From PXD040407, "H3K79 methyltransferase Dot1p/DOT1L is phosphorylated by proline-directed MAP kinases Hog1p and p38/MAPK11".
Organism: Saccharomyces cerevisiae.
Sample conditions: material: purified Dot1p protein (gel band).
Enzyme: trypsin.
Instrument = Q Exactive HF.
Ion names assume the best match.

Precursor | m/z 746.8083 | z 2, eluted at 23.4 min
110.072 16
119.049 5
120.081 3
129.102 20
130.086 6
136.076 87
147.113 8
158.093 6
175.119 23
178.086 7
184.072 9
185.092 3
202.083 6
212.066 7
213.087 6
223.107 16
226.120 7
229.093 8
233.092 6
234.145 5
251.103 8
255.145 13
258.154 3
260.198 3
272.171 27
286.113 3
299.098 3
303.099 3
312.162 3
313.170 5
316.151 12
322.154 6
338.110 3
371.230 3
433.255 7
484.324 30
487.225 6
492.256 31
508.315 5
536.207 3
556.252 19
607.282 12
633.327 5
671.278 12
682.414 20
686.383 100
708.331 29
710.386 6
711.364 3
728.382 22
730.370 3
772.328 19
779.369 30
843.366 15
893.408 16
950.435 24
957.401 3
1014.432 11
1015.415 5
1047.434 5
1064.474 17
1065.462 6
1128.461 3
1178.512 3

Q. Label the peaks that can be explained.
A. 175.119 y1 +R, 322.154 y2 +M(ox), 556.252 y4 +SF, 671.278 y5 +D, 772.328 y6 +T, 843.366 y7 +A, 957.401 y8 +N, 1014.432 y9 +G, 1128.461 y10 +N, 251.103 b2 +YS, 536.207 b5 +NNG, 158.093 y1-NH3, 258.154 y2-CH4SO, 492.256 y4-CH4SO, 607.282 y5-CH4SO, 708.331 y6-CH4SO, 779.369 y7-CH4SO, 893.408 y8-CH4SO, 950.435 y9-CH4SO, 1064.474 y10-CH4SO, 1178.512 y11-CH4SO, 233.092 b2-H2O, 223.107 a2, 286.113 internal-NNG, 120.081 immonium F, 136.076 immonium Y

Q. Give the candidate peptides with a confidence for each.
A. YSNNGNATDSFM(ox)R
Chance of being right: 99%

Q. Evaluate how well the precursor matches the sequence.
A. Expected m/z 746.8097; deviation -1.9 ppm.